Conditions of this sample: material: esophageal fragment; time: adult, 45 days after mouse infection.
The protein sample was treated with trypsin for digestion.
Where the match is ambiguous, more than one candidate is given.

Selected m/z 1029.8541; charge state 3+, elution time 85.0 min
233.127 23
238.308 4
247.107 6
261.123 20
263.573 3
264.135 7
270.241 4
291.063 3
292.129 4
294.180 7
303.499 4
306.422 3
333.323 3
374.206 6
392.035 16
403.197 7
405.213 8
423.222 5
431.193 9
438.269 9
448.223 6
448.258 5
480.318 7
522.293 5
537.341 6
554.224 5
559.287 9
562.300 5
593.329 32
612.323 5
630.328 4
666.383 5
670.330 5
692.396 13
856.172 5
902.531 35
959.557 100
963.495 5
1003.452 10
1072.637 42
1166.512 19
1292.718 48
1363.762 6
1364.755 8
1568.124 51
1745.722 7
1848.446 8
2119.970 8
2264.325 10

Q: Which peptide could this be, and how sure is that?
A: QYGVFSSAYYPYLGQAGYLGPIVAVEFK
Confidence: near certain

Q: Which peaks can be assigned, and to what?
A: 959.56 -> y9; 1292.72 -> y12; 1072.64 -> y10; 902.53 -> y8; 593.33 -> y5; 233.13 -> internal YP-CO; 261.12 -> internal YP; 1166.51 -> b10; 692.40 -> y6; 1003.45 -> b9; 431.19 -> b4-NH3; 559.29 -> internal PYLGQ; 405.21 -> y3-H2O; 1364.76 -> y13 13C; 480.32 -> internal PIVAV; 264.14 -> a2; 294.18 -> y2; 1363.76 -> y13; 374.21 -> internal PYL; 448.22 -> b4; 522.29 -> y4; 423.22 -> y3; 292.13 -> b2; 630.33 -> internal PYLGQA

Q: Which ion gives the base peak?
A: m/z: 959.557 | Ion: y9 | Description: the last 9 residues (GPIVAVEFK), charge 1+

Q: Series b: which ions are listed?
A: b2, b4, b9 and b10.

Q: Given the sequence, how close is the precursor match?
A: The calculated value is m/z 1029.8549, and the resulting error is -0.8 ppm.